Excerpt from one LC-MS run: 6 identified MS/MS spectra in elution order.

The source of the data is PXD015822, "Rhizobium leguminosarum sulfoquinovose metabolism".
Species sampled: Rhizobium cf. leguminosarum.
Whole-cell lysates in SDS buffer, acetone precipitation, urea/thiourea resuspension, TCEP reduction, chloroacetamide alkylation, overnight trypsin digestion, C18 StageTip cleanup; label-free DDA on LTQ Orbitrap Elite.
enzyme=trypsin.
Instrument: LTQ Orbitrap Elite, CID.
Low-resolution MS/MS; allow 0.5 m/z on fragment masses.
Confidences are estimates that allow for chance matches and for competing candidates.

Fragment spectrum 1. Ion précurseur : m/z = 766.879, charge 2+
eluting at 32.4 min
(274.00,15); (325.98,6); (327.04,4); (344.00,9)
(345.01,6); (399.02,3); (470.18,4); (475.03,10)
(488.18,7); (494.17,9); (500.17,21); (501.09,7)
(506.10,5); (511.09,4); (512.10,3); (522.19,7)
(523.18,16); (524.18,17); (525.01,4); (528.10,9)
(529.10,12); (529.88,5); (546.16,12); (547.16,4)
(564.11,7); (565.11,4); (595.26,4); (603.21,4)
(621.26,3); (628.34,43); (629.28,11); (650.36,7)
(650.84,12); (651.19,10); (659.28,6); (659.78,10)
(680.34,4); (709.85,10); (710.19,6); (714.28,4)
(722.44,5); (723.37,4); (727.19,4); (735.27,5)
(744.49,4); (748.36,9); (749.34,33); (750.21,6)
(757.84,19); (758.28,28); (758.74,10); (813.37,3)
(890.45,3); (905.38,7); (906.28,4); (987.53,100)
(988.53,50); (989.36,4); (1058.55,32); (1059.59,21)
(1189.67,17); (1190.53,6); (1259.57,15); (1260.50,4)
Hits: {"NTQMAPFDKPEVR": "high"}
Cleavages seen: 9 of 12
Neutral mass: 1531.743 Da
Annotation:
(274.00,15) y2+; (325.98,6) b3-H2O+; (327.04,4) ?; (344.00,9) b3+
(345.01,6) ?; (399.02,3) ?; (470.18,4) ?; (475.03,10) b4+
(488.18,7) ?; (494.17,9) y8++; (500.17,21) y4+; (501.09,7) y4+ M+1
(506.10,5) ?; (511.09,4) ?; (512.10,3) ?; (522.19,7) ?
(523.18,16) ?; (524.18,17) ?; (525.01,4) ?; (528.10,9) b5-H2O+
(529.10,12) b5-NH3+; (529.88,5) ?; (546.16,12) b5+; (547.16,4) b5+ M+1
(564.11,7) ?; (565.11,4) ?; (595.26,4) y10++; (603.21,4) ?
(621.26,3) ?; (628.34,43) y5+; (629.28,11) y5+ M+1; (650.36,7) ?
(650.84,12) ?; (651.19,10) ?; (659.28,6) ?; (659.78,10) y11++
(680.34,4) ?; (709.85,10) y12++; (710.19,6) ?; (714.28,4) ?
(722.44,5) ?; (723.37,4) ?; (727.19,4) ?; (735.27,5) ?
(744.49,4) ?; (748.36,9) ?; (749.34,33) ?; (750.21,6) ?
(757.84,19) p-H2O++; (758.28,28) ?; (758.74,10) ?; (813.37,3) ?
(890.45,3) y7+; (905.38,7) b8+; (906.28,4) b8+ M+1; (987.53,100) y8+
(988.53,50) y8+ M+1; (989.36,4) ?; (1058.55,32) y9+; (1059.59,21) y9+ M+1
(1189.67,17) y10+; (1190.53,6) y10+ M+1; (1259.57,15) b11+; (1260.50,4) b11+ M+1

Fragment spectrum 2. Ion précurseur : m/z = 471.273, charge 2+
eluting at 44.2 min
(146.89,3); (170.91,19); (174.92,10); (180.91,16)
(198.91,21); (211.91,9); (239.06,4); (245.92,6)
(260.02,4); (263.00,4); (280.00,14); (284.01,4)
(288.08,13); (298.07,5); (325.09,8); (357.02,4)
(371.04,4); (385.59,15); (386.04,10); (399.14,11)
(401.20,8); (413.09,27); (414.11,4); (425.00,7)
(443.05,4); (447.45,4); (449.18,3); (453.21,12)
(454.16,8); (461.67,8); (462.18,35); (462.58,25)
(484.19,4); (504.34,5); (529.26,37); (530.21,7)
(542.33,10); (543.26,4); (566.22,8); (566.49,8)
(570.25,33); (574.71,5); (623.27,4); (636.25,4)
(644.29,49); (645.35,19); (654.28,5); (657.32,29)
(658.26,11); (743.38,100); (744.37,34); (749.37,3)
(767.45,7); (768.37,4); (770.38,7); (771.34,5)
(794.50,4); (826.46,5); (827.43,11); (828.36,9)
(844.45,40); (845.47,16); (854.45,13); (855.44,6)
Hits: {"PTVN(deam)QLIR": "high"}
Cleavages seen: 7 of 7
Neutral mass: 940.531 Da
Annotation:
(146.89,3) ?; (170.91,19) a2+; (174.92,10) y1+; (180.91,16) ?
(198.91,21) b2+; (211.91,9) ?; (239.06,4) ?; (245.92,6) ?
(260.02,4) ?; (263.00,4) ?; (280.00,14) b3-H2O+; (284.01,4) ?
(288.08,13) y2+; (298.07,5) b3+; (325.09,8) ?; (357.02,4) ?
(371.04,4) ?; (385.59,15) ?; (386.04,10) ?; (399.14,11) ?
(401.20,8) y3+; (413.09,27) b4+; (414.11,4) b4+ M+1; (425.00,7) ?
(443.05,4) ?; (447.45,4) ?; (449.18,3) ?; (453.21,12) ?
(454.16,8) ?; (461.67,8) ?; (462.18,35) p-H2O++; (462.58,25) ?
(484.19,4) ?; (504.34,5) ?; (529.26,37) y4+; (530.21,7) y4+ M+1
(542.33,10) ?; (543.26,4) ?; (566.22,8) ?; (566.49,8) ?
(570.25,33) ?; (574.71,5) ?; (623.27,4) ?; (636.25,4) b6-H2O+
(644.29,49) y5+; (645.35,19) y5+ M+1; (654.28,5) b6+; (657.32,29) ?
(658.26,11) ?; (743.38,100) y6+; (744.37,34) y6+ M+1; (749.37,3) b7-H2O+
(767.45,7) b7+; (768.37,4) b7+ M+1; (770.38,7) ?; (771.34,5) ?
(794.50,4) ?; (826.46,5) y7-H2O+; (827.43,11) y7-NH3+; (828.36,9) ?
(844.45,40) y7+; (845.47,16) y7+ M+1; (854.45,13) ?; (855.44,6) ?

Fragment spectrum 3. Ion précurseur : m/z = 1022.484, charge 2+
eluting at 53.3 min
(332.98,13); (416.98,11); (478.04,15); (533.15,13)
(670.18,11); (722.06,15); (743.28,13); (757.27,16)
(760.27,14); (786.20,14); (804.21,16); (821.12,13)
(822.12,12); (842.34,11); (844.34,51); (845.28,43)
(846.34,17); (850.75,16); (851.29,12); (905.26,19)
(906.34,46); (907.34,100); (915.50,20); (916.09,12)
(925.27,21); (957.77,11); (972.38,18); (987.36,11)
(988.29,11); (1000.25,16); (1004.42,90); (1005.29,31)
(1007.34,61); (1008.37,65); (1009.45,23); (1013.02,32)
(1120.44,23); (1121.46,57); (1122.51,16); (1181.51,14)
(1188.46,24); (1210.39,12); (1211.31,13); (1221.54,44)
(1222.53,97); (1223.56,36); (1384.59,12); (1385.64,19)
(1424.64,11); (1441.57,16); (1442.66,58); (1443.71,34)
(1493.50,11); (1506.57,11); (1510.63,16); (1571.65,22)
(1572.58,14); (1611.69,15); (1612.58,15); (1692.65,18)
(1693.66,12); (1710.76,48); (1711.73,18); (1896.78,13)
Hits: {"VN(deam)EEEGYTLYSSHTVWK with an M+1 precursor": "fairly high"}
Cleavages seen: 14 of 16
Neutral mass: 2042.953 Da (M+1 peak)
Annotation:
(332.98,13) y2+; (416.98,11) ?; (478.04,15) ?; (533.15,13) y4+
(670.18,11) y5+; (722.06,15) ?; (743.28,13) ?; (757.27,16) y6+
(760.27,14) ?; (786.20,14) y13++; (804.21,16) b7-H2O+; (821.12,13) ?
(822.12,12) ?; (842.34,11) ?; (844.34,51) y7+; (845.28,43) ?
(846.34,17) ?; (850.75,16) ?; (851.29,12) ?; (905.26,19) b8-H2O+
(906.34,46) ?; (907.34,100) ?; (915.50,20) ?; (916.09,12) ?
(925.27,21) ?; (957.77,11) ?; (972.38,18) y16++; (987.36,11) ?
(988.29,11) ?; (1000.25,16) ?; (1004.42,90) ?; (1005.29,31) ?
(1007.34,61) y8+; (1008.37,65) ?; (1009.45,23) ?; (1013.02,32) p-H2O++
(1120.44,23) y9+; (1121.46,57) ?; (1122.51,16) ?; (1181.51,14) b10-H2O+
(1188.46,24) ?; (1210.39,12) ?; (1211.31,13) ?; (1221.54,44) y10+
(1222.53,97) ?; (1223.56,36) ?; (1384.59,12) y11+; (1385.64,19) ?
(1424.64,11) y12-NH3+; (1441.57,16) y12+; (1442.66,58) ?; (1443.71,34) ?
(1493.50,11) b13-NH3+; (1506.57,11) ?; (1510.63,16) b13+; (1571.65,22) ?
(1572.58,14) ?; (1611.69,15) b14+; (1612.58,15) b14+ M+1; (1692.65,18) b15-H2O+
(1693.66,12) ?; (1710.76,48) b15+; (1711.73,18) b15+ M+1; (1896.78,13) b16+

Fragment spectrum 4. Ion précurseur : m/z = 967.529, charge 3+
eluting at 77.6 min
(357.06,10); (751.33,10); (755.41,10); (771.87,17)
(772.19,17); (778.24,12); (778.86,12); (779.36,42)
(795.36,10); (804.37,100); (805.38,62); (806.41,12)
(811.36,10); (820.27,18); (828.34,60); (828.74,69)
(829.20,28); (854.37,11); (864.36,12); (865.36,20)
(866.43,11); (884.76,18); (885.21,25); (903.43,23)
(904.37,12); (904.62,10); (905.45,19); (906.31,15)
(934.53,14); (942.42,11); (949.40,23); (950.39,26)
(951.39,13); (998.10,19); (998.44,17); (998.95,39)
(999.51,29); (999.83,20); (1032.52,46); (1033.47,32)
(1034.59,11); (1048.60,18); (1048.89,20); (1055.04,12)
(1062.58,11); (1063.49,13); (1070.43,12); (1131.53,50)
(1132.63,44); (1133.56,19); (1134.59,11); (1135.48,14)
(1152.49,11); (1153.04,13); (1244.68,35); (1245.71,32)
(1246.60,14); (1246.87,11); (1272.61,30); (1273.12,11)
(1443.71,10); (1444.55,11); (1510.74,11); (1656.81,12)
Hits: {"IDAIAIGHNPPEDVNVIVEVPVGGHPIK with an M+1 precursor": "fairly high"}
Cleavages seen: 10 of 27
Neutral mass: 2899.565 Da (M+1 peak)
Annotation:
(357.06,10) y3+; (751.33,10) ?; (755.41,10) ?; (771.87,17) ?
(772.19,17) ?; (778.24,12) ?; (778.86,12) b15++ or y15++; (779.36,42) ?
(795.36,10) ?; (804.37,100) y8+; (805.38,62) y8+ M+1; (806.41,12) ?
(811.36,10) ?; (820.27,18) ?; (828.34,60) ?; (828.74,69) b16++
(829.20,28) ?; (854.37,11) ?; (864.36,12) ?; (865.36,20) ?
(866.43,11) ?; (884.76,18) ?; (885.21,25) b17++ or y26-H2O+++; (903.43,23) y9+
(904.37,12) y9+ M+1; (904.62,10) ?; (905.45,19) b9+; (906.31,15) ?
(934.53,14) b18++; (942.42,11) ?; (949.40,23) y18++; (950.39,26) ?
(951.39,13) ?; (998.10,19) y19++; (998.44,17) ?; (998.95,39) b19++
(999.51,29) ?; (999.83,20) ?; (1032.52,46) y10+; (1033.47,32) y10+ M+1
(1034.59,11) ?; (1048.60,18) ?; (1048.89,20) b20++; (1055.04,12) y20++
(1062.58,11) ?; (1063.49,13) ?; (1070.43,12) ?; (1131.53,50) y11+
(1132.63,44) y11+ M+1; (1133.56,19) ?; (1134.59,11) ?; (1135.48,14) ?
(1152.49,11) y22++; (1153.04,13) ?; (1244.68,35) y12+; (1245.71,32) y12+ M+1
(1246.60,14) ?; (1246.87,11) ?; (1272.61,30) b25++; (1273.12,11) ?
(1443.71,10) ?; (1444.55,11) ?; (1510.74,11) ?; (1656.81,12) ?

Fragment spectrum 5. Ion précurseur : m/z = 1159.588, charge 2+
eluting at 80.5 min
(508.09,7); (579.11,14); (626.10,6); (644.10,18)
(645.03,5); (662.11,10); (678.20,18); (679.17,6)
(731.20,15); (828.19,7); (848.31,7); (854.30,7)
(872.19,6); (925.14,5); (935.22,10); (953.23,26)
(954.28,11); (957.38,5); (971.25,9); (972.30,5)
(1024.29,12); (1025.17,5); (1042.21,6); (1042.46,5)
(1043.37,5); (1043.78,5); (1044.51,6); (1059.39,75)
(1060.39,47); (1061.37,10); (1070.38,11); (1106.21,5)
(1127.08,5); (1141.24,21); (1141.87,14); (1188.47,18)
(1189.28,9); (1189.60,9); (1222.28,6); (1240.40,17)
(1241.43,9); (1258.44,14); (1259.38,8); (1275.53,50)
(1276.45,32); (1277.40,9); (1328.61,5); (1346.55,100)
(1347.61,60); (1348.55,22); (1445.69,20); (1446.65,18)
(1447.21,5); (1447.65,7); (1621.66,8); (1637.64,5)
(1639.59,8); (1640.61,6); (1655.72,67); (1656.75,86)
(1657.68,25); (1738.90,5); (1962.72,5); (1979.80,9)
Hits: {"ETSDAGTPLVASEPNGIVAGIYR with an M+1 precursor": "high"}
Cleavages seen: 12 of 22
Neutral mass: 2317.161 Da (M+1 peak)
Annotation:
(508.09,7) y4+; (579.11,14) y5+; (626.10,6) ?; (644.10,18) b7-H2O+
(645.03,5) b7-H2O+ M+1; (662.11,10) b7+; (678.20,18) y6+; (679.17,6) y6+ M+1
(731.20,15) a8+; (828.19,7) y16++; (848.31,7) y8+; (854.30,7) b9-H2O+
(872.19,6) b9+; (925.14,5) ?; (935.22,10) ?; (953.23,26) b10-H2O+
(954.28,11) b10-H2O+ M+1; (957.38,5) ?; (971.25,9) b10+; (972.30,5) b10+ M+1
(1024.29,12) b11-H2O+; (1025.17,5) b11-H2O+ M+1; (1042.21,6) b11+; (1042.46,5) ?
(1043.37,5) ?; (1043.78,5) y21++; (1044.51,6) ?; (1059.39,75) y10+
(1060.39,47) y10+ M+1; (1061.37,10) ?; (1070.38,11) ?; (1106.21,5) ?
(1127.08,5) ?; (1141.24,21) ?; (1141.87,14) ?; (1188.47,18) y11+
(1189.28,9) y11+ M+1; (1189.60,9) ?; (1222.28,6) ?; (1240.40,17) b13-H2O+
(1241.43,9) b13-H2O+ M+1; (1258.44,14) b13+; (1259.38,8) b13+ M+1; (1275.53,50) y12+
(1276.45,32) y12+ M+1; (1277.40,9) ?; (1328.61,5) y13-H2O+; (1346.55,100) y13+
(1347.61,60) y13+ M+1; (1348.55,22) ?; (1445.69,20) y14+; (1446.65,18) y14+ M+1
(1447.21,5) ?; (1447.65,7) ?; (1621.66,8) b17-H2O+; (1637.64,5) y16-H2O+
(1639.59,8) b17+; (1640.61,6) b17+ M+1; (1655.72,67) y16+; (1656.75,86) y16+ M+1
(1657.68,25) ?; (1738.90,5) ?; (1962.72,5) b21-NH3+; (1979.80,9) b21+

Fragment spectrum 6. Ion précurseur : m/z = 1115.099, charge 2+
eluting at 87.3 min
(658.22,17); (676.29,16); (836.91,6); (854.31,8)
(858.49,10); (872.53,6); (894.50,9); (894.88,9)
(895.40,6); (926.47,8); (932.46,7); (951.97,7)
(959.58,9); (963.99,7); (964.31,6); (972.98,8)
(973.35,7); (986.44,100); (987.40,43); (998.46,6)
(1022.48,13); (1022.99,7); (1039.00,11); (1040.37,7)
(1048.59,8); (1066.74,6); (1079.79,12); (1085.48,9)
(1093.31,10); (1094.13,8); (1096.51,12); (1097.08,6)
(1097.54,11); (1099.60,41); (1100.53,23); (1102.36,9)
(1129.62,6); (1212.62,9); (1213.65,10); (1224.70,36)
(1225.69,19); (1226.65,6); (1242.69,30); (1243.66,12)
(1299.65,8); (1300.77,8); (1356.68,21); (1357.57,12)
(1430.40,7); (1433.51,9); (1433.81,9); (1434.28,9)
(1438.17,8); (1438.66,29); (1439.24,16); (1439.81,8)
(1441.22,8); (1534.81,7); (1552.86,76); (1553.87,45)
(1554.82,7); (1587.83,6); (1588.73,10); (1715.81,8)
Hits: {"AIVAGTYPVGSILPGDTELAQR with an M+1 precursor": "fairly high"}
Cleavages seen: 9 of 21
Neutral mass: 2228.183 Da (M+1 peak)
Annotation:
(658.22,17) b7-H2O+; (676.29,16) b7+; (836.91,6) ?; (854.31,8) b9-H2O+
(858.49,10) y16++; (872.53,6) b9+; (894.50,9) ?; (894.88,9) ?
(895.40,6) ?; (926.47,8) ?; (932.46,7) ?; (951.97,7) ?
(959.58,9) ?; (963.99,7) y19-H2O++; (964.31,6) ?; (972.98,8) y19++
(973.35,7) ?; (986.44,100) y9+; (987.40,43) y9+ M+1; (998.46,6) b11-H2O+
(1022.48,13) y20++; (1022.99,7) ?; (1039.00,11) ?; (1040.37,7) ?
(1048.59,8) ?; (1066.74,6) ?; (1079.79,12) ?; (1085.48,9) ?
(1093.31,10) ?; (1094.13,8) ?; (1096.51,12) ?; (1097.08,6) ?
(1097.54,11) ?; (1099.60,41) y10+; (1100.53,23) y10+ M+1; (1102.36,9) ?
(1129.62,6) b12+; (1212.62,9) y11+; (1213.65,10) ?; (1224.70,36) b13-H2O+
(1225.69,19) b13-H2O+ M+1; (1226.65,6) ?; (1242.69,30) b13+; (1243.66,12) b13+ M+1
(1299.65,8) y12+; (1300.77,8) y12+ M+1; (1356.68,21) y13+; (1357.57,12) y13+ M+1
(1430.40,7) ?; (1433.51,9) ?; (1433.81,9) ?; (1434.28,9) ?
(1438.17,8) ?; (1438.66,29) y14-NH3+; (1439.24,16) ?; (1439.81,8) ?
(1441.22,8) ?; (1534.81,7) y15-H2O+; (1552.86,76) y15+; (1553.87,45) y15+ M+1
(1554.82,7) ?; (1587.83,6) ?; (1588.73,10) ?; (1715.81,8) y16+